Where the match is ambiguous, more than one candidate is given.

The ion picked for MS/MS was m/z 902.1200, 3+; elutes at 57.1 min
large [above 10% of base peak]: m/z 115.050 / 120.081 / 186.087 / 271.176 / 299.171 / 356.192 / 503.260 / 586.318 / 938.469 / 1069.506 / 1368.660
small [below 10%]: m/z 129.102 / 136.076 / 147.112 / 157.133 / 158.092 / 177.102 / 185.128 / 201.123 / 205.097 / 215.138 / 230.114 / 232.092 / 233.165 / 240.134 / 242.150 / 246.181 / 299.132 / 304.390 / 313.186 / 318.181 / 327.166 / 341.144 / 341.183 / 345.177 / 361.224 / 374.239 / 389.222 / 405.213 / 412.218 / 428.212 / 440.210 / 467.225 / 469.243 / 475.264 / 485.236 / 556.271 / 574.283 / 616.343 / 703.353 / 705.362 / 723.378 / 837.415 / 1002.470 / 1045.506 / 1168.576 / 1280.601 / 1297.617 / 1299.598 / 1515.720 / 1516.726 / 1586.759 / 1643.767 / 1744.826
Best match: (+43.01)-AALGFISGSLTGAFAEVMTNHPDQVK
Match probability: 0.90
Modified residues: carbamylation on the N-terminus; Formula: C119H186N32O38S; Monoisotopic mass: 2703.3327 Da; Precursor error: +2.0 ppm; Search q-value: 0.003; Precursor neutral mass: 2703.338 Da
Assignments:
147.11  y1
246.18  y2
374.24  y3
586.32  y5
723.38  y6
837.42  y7
938.47  y8
1069.51  y9
1168.58  y10
1297.62  y11
1368.66  y12
1515.72  y13
1586.76  y14
1643.77  y15
1744.83  y16
115.05  b1
186.09  b2
299.17  b3
356.19  b4
503.26  b5
616.34  b6
129.10  y1-H2O
705.36  y6-H2O
1280.60  y11-NH3
158.09  a2
271.18  a3
475.26  a5
157.13  AL-CO internal
177.10  GF-CO internal
185.13  AL internal
201.12  IS internal
205.10  GF internal
215.14  LT internal
230.11  TGA internal
232.09  SGS internal
242.15  ALG internal
318.18  LGF internal
341.14  PDQ internal
345.18  ISGS internal
405.21  GFIS internal
440.21  PDQV internal
120.08  Imm-F
1516.73  y13 iso1

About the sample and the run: This one is from Prorocentrum donghaiense. Metaproteomic comparison of field-collected cells of the bloom-forming marine dinoflagellate Prorocentrum donghaiense at non-bloom, mid-bloom and late-bloom stages, asking how high biomass growth is sustained under low CO2 and inorganic nutrients. The deposited runs appear to be high-pH fractions of peptide samples. Sample details: material: cells (field phytoplankton); setting: coastal sea, dinoflagellate bloom area; extract: tryptic peptides, high-pH reversed-phase fraction. The protein sample was treated with trypsin for digestion. Acquisition details: instrument Q Exactive HF, fragmentation HCD.